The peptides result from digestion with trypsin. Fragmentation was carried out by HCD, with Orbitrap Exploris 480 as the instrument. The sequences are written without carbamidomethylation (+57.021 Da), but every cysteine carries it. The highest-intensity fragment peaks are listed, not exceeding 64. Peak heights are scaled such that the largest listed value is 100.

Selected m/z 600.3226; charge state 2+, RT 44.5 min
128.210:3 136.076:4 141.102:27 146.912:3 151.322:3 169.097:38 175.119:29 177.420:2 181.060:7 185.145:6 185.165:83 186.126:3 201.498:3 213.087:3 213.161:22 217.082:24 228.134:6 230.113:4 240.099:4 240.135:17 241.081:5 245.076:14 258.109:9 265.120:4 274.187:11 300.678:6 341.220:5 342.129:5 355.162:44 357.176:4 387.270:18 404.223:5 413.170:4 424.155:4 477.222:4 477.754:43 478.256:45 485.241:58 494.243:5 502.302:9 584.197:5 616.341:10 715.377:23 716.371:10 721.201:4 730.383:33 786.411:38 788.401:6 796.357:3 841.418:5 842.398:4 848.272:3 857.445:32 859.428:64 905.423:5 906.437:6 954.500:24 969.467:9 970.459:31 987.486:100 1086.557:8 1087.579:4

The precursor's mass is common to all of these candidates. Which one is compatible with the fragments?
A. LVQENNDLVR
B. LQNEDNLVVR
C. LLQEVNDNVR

LVQENNDLVR, choice A. Totals of matched b and y ions: 12 for A, 4 for B and 4 for C.

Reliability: 99%
Assignments: y1 (175.119), y2 (274.187), y3 (387.270), y4 (502.302), y5 (616.341), y6 (730.383), y7 (859.428), y8 (987.486), y8++ (494.243), y9 (1086.557), b2 (213.161), b3 (341.220), y7-H2O (841.418), y7-NH3 (842.398), y8-H2O (969.467), y8-NH3 (970.459), y8-H2O++ (485.241), b7-NH3 (796.357), a2 (185.165), VQ internal (228.134), QE-CO internal (230.113), QE-H2O internal (240.099), QE internal (258.109), VQE internal (357.176)